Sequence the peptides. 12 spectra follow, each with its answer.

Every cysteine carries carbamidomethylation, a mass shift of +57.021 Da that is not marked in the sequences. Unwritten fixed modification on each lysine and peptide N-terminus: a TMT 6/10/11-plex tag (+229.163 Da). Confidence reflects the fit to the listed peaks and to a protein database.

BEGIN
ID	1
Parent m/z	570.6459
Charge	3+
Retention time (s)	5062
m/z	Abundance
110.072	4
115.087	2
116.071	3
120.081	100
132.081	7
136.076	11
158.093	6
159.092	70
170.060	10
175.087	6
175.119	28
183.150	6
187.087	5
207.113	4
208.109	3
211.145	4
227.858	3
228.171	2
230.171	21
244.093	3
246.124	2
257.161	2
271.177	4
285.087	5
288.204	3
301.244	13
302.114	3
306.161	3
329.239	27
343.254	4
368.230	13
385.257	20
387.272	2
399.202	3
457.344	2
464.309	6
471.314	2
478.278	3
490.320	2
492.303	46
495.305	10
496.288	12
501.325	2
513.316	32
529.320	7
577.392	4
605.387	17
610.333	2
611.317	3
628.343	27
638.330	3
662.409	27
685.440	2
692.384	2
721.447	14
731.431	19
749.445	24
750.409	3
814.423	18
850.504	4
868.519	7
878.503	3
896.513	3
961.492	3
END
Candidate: VYIGSFWDQPLR
Confidence: confident, 99%
Assigned peaks:
  120.081 Imm-F
  136.076 Imm-Y
  158.093 y1-17
  159.092 Imm-W
  175.119 y1
  183.150 internal PL-28
  211.145 internal PL
  230.171 cleaved tag
  244.093 internal DQ
  257.161 y4(2+)
  271.177 y2-17
  288.204 y2
  301.244 a1
  302.114 internal WD
  306.161 y5-17(2+)
  329.239 b1
  368.230 y3-17
  385.257 y3
  399.202 y6-17(2+)
  464.309 a2
  492.303 b2
  495.305 y4-18
  496.288 y4-17
  513.316 y4
  577.392 a3
  605.387 b3
  610.333 y5-18
  611.317 y5-17
  628.343 y5
  662.409 b4
  721.447 a5
  731.431 b5-18
  749.445 b5
  814.423 y6
  868.519 a6
  878.503 b6-18
  896.513 b6
  961.492 y7

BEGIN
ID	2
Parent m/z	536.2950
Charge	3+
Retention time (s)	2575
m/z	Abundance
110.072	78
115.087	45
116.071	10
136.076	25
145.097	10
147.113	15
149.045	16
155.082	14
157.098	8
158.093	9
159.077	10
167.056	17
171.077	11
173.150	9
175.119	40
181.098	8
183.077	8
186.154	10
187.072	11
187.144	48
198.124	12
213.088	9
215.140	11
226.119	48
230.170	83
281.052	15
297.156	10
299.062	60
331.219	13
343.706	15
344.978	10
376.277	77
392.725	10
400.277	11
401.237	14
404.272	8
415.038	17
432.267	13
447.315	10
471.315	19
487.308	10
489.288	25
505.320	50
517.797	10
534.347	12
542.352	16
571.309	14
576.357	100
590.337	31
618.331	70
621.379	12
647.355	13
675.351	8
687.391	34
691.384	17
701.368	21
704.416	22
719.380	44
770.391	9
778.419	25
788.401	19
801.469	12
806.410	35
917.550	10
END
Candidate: TTGETSPQAEK
Confidence: confident, 99%
Assigned peaks:
  230.170 cleaved tag
  297.156 internal PQA
  331.219 b1
  343.706 y4-18(2+)
  376.277 y1
  392.725 y5-17(2+)
  401.237 y5(2+)
  404.272 a2
  432.267 b2
  487.308 y2-18
  489.288 b3
  505.320 y2
  576.357 y3
  590.337 a4
  618.331 b4
  687.391 y4-17
  691.384 a5
  701.368 b5-18
  704.416 y4
  719.380 b5
  778.419 a6
  788.401 b6-18
  801.469 y5
  806.410 b6

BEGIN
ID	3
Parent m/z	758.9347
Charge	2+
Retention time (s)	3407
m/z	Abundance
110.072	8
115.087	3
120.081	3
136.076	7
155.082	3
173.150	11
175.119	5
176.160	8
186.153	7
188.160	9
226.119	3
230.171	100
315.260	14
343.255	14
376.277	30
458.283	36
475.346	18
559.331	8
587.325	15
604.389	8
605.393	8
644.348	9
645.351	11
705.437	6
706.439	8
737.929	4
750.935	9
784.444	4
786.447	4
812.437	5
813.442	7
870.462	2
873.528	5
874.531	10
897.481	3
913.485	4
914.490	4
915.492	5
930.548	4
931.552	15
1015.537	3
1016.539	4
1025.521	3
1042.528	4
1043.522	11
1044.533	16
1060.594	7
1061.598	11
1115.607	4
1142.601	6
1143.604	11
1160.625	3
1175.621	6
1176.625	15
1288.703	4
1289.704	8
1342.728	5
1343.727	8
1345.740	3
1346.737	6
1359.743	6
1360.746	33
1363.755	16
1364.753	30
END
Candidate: LDEGPATEVK
Confidence: confident, 99%
Assigned peaks:
  226.119 internal GPA
  230.171 cleaved tag
  315.260 a1
  343.255 b1
  376.277 y1
  458.283 b2
  475.346 y2
  559.331 a3
  587.325 b3
  604.389 y3
  644.348 b4
  705.437 y4
  784.444 a6
  812.437 b6
  873.528 y6
  913.485 b7
  914.490 b7 isotope
  915.492 b7 2nd isotope
  930.548 y7
  1042.528 b8

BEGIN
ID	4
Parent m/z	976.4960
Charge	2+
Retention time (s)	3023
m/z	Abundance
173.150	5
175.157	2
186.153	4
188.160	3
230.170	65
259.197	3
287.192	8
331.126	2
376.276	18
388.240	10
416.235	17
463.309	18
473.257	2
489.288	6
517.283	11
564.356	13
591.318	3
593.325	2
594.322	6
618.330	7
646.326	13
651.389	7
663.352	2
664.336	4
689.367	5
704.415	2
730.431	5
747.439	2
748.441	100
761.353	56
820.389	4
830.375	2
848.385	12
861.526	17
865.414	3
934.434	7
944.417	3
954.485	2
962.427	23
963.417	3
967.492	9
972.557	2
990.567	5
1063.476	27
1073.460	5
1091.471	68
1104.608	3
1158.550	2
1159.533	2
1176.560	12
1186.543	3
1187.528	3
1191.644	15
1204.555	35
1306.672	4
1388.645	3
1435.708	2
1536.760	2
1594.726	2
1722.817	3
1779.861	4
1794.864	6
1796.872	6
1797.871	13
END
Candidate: GETEDSNELPSTSK
Confidence: confident, 99%
Assigned peaks:
  230.170 cleaved tag
  259.197 a1
  287.192 b1
  331.126 internal SNE
  376.276 y1
  388.240 a2
  416.235 b2
  463.309 y2
  489.288 a3
  517.283 b3
  564.356 y3
  618.330 a4
  646.326 b4
  651.389 y4
  730.431 y5-18
  748.441 y5
  761.353 b5
  820.389 a6
  830.375 b6-18
  848.385 b6
  861.526 y6
  934.434 a7
  944.417 b7-18
  962.427 b7
  967.492 prec-18(2+)
  972.557 y7-18
  990.567 y7
  1063.476 a8
  1073.460 b8-18
  1091.471 b8
  1104.608 y8
  1176.560 a9
  1186.543 b9-18
  1187.528 b9-17
  1191.644 y9
  1204.555 b9
  1306.672 y10
  1388.645 b11
  1435.708 y11
  1536.760 y12

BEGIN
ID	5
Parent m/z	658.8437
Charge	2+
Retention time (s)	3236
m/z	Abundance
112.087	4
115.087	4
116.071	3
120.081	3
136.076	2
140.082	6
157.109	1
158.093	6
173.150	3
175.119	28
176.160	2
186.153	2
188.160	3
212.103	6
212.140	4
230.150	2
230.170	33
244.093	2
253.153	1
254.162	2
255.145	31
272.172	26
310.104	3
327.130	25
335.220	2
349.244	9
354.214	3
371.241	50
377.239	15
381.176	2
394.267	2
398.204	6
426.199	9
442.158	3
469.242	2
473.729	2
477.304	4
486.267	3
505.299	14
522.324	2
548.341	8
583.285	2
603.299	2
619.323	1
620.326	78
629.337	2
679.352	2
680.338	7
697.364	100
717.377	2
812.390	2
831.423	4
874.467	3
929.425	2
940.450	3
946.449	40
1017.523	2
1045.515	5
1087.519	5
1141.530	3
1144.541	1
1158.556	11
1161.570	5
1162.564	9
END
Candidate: FQDPNDVPR
Confidence: confident, 99%
Assigned peaks:
  112.087 Imm-R-17
  120.081 Imm-F
  157.109 y1-18
  158.093 y1-17
  175.119 y1
  212.103 internal PN
  230.170 cleaved tag
  244.093 internal QD
  254.162 y2-18
  255.145 y2-17
  272.172 y2
  327.130 internal DPN
  349.244 a1
  354.214 y3-17
  371.241 y3
  377.239 b1
  426.199 internal PNDV
  442.158 internal DPND
  469.242 y4-17
  477.304 a2
  486.267 y4
  505.299 b2
  583.285 y5-17
  603.299 b3-17
  620.326 b3
  679.352 y6-18
  680.338 y6-17
  697.364 y6
  717.377 b4
  812.390 y7
  831.423 b5
  929.425 b6-17
  940.450 y8
  946.449 b6
  1017.523 a7
  1045.515 b7

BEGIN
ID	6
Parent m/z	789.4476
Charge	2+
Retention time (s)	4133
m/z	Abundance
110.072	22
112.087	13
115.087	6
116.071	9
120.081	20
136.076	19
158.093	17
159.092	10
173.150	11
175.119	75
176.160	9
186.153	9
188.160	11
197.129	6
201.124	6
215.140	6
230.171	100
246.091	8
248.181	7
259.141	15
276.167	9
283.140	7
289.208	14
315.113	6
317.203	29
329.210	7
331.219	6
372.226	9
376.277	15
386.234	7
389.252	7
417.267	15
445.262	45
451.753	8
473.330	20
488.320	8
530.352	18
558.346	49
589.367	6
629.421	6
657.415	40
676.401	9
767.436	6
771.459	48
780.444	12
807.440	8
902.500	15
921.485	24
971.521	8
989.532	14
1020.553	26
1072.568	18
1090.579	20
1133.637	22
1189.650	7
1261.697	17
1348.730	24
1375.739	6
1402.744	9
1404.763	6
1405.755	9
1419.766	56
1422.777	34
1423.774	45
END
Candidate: SQLVNMSTVLTR
Confidence: confident, 99%
Assigned peaks:
  112.087 Imm-R-17
  158.093 y1-17
  175.119 y1
  197.129 internal LT-18
  201.124 internal TV
  215.140 internal LT
  230.171 cleaved tag
  246.091 internal NM
  259.141 y2-17
  276.167 y2
  289.208 a1
  317.203 b1
  372.226 y3-17
  389.252 y3
  417.267 a2
  445.262 b2
  488.320 y4
  530.352 a3
  558.346 b3
  589.367 y5
  629.421 a4
  657.415 b4
  676.401 y6
  771.459 b5
  780.444 prec-18(2+)
  807.440 y7
  902.500 b6
  921.485 y8
  971.521 b7-18
  989.532 b7
  1020.553 y9
  1072.568 b8-18
  1090.579 b8
  1133.637 y10
  1189.650 b9
  1261.697 y11

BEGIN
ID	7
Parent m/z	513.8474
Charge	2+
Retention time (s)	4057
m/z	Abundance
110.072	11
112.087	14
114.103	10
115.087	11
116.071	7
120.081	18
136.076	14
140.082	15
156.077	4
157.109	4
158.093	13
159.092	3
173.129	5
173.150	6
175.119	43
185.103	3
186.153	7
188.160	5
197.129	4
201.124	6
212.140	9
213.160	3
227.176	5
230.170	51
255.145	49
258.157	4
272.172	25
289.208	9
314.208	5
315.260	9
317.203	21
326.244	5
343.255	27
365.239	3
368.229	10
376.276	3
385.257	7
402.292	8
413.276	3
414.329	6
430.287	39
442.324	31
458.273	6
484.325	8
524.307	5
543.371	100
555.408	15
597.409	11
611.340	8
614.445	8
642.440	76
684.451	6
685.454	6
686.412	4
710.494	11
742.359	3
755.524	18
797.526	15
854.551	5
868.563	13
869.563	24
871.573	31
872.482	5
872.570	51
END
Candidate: SLLVLPR
Confidence: confident, 99%
Assigned peaks:
  112.087 Imm-R-17
  157.109 y1-18
  158.093 y1-17
  175.119 y1
  213.160 internal LV
  227.176 internal LL
  230.170 cleaved tag
  255.145 y2-17
  272.172 y2
  289.208 a1
  317.203 b1
  326.244 internal LLV
  368.229 y3-17
  385.257 y3
  402.292 a2
  430.287 b2
  484.325 y4
  543.371 b3
  597.409 y5
  614.445 a4
  642.440 b4
  710.494 y6
  755.524 b5

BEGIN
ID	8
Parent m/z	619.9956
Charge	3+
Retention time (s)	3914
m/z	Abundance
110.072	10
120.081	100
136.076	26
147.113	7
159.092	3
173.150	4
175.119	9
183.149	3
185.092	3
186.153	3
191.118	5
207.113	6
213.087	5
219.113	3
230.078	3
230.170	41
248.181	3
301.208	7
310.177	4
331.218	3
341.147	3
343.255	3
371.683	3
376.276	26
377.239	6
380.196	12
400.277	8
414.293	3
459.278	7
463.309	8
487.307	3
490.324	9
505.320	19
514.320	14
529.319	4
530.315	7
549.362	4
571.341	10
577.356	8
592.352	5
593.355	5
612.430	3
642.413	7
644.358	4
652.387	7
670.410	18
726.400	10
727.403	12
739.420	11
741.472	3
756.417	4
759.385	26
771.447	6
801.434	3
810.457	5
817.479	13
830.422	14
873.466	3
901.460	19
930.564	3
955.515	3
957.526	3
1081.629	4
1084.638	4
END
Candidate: TQANDAAFASFEK
Confidence: confident, 99%
Assigned peaks:
  120.081 Imm-F
  191.118 internal AF-28
  219.113 internal AF
  230.078 internal ND
  230.170 cleaved tag
  331.218 b1
  376.276 y1
  459.278 b2
  487.307 y2-18
  505.320 y2
  530.315 b3
  644.358 b4
  652.387 y3
  739.420 y4
  759.385 b5
  810.457 y5
  830.422 b6
  873.466 a7
  901.460 b7
  957.526 y6

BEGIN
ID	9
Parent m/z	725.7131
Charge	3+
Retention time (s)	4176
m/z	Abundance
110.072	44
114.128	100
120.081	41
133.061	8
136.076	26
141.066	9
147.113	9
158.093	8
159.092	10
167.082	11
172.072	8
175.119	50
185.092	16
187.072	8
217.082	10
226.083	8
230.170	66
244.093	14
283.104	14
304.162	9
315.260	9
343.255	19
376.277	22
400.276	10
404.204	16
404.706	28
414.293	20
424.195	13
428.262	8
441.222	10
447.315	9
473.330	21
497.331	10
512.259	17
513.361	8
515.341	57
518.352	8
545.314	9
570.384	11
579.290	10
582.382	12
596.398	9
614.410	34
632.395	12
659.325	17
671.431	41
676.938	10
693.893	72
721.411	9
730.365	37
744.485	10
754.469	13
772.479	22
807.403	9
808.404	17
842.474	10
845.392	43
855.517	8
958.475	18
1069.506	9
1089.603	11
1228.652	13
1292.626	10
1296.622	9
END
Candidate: LATVGTTTDQIDAFAHER
Confidence: confident, 99%
Assigned peaks:
  110.072 Imm-H
  120.081 Imm-F
  158.093 y1-17
  175.119 y1
  187.072 internal DA
  217.082 internal TD
  230.170 cleaved tag
  244.093 internal DQ
  304.162 y2
  315.260 a1
  343.255 b1
  414.293 b2
  424.195 y3-17
  441.222 y3
  497.331 b3-18
  512.259 y4
  515.341 b3
  596.398 b4-18
  614.410 b4
  659.325 y5
  671.431 b5
  730.365 y6
  744.485 a6
  754.469 b6-18
  772.479 b6
  845.392 y7
  855.517 b7-18
  958.475 y8
  1069.506 y9-17
  1089.603 b9

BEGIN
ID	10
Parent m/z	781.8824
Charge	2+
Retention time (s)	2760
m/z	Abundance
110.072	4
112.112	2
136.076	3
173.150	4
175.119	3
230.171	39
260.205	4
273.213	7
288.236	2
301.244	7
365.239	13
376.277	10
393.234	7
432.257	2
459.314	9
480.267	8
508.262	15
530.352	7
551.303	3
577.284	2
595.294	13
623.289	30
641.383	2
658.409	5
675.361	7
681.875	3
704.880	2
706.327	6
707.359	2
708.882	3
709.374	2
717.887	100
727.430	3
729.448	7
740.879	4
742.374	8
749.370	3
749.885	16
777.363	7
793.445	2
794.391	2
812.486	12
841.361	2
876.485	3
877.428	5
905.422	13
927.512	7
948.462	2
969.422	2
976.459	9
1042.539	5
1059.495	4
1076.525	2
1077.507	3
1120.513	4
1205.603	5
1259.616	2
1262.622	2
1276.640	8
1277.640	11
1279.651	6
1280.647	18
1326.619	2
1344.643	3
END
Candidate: YDDM[Oxidation]AQAM[Oxidation]K
Confidence: confident, 99%
Assigned peaks:
  136.076 Imm-Y
  230.171 cleaved tag
  365.239 a1
  376.277 y1
  393.234 b1
  459.314 y2-64
  480.267 a2
  508.262 b2
  530.352 y3-64
  595.294 a3
  623.289 b3
  658.409 y4-64
  706.327 b4-64
  729.448 y5-64
  749.885 prec-64(2+)
  777.363 b5-64
  793.445 y5
  841.361 b5
  876.485 y6-64
  905.422 b6-64
  969.422 b6
  976.459 b7-64

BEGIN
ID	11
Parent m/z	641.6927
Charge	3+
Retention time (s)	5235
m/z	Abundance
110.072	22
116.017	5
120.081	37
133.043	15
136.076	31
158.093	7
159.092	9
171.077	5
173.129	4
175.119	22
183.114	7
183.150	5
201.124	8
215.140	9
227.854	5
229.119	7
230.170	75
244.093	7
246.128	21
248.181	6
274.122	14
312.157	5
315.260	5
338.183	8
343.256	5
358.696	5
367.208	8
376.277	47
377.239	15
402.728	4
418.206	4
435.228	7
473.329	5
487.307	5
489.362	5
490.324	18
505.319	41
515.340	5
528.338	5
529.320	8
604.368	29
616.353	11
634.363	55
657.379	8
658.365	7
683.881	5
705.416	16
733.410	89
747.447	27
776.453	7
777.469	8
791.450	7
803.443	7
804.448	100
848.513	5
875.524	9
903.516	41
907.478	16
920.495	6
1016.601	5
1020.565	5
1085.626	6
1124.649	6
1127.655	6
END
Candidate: FINEAVLCLEEK
Confidence: confident, 99%
Assigned peaks:
  120.081 Imm-F
  133.043 Imm-C(cam)
  230.170 cleaved tag
  244.093 internal NE
  246.128 internal LC-28
  274.122 internal LC
  376.277 y1
  377.239 b1
  487.307 y2-18
  490.324 b2
  505.319 y2
  604.368 b3
  616.353 y3-18
  634.363 y3
  705.416 a4
  733.410 b4
  747.447 y4
  776.453 a5
  804.448 b5
  875.524 a6
  903.516 b6
  907.478 y5
  1016.601 b7
  1020.565 y6

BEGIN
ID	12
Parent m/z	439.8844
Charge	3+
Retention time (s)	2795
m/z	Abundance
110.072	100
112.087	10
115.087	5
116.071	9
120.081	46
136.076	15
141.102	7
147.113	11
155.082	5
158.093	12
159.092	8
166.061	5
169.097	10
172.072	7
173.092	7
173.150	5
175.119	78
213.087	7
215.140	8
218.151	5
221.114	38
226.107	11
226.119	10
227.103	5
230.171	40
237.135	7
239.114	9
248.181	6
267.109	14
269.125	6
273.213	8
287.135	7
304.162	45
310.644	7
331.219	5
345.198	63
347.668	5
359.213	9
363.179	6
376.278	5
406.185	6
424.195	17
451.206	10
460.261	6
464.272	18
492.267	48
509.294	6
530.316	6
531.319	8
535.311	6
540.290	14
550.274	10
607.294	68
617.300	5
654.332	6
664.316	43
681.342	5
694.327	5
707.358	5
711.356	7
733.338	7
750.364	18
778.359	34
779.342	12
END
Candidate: DFDGNVHER
Confidence: confident, 99%
Assigned peaks:
  110.072 Imm-H
  112.087 Imm-R-17
  120.081 Imm-F
  158.093 y1-17
  172.072 internal GN
  175.119 y1
  221.114 y3(2+)
  230.171 cleaved tag
  237.135 internal VH
  239.114 internal HE-28
  267.109 internal HE
  287.135 y2-17
  304.162 y2
  345.198 b1
  347.668 y6-17(2+)
  424.195 y3-17
  464.272 a2
  492.267 b2
  540.290 y4
  607.294 b3
  654.332 y5
  664.316 b4
  694.327 y6-17
  711.356 y6
  750.364 a5
  778.359 b5

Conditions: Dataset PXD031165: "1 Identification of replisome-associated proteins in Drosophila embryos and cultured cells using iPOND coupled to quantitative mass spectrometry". The sample was taken from Drosophila melanogaster. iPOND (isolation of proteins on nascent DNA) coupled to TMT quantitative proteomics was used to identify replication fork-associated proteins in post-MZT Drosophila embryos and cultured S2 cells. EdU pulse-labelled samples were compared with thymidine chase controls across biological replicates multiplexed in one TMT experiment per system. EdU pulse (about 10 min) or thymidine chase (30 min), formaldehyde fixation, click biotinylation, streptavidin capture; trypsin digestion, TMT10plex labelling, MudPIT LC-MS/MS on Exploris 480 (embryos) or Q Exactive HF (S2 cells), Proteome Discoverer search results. Experimental condition: extract: iPOND streptavidin pull-down of EdU-labelled nascent chromatin; multiplexed conditions: EdU pulse and thymidine chase replicates. Protease used: trypsin. MS2 fragmentation method: HCD.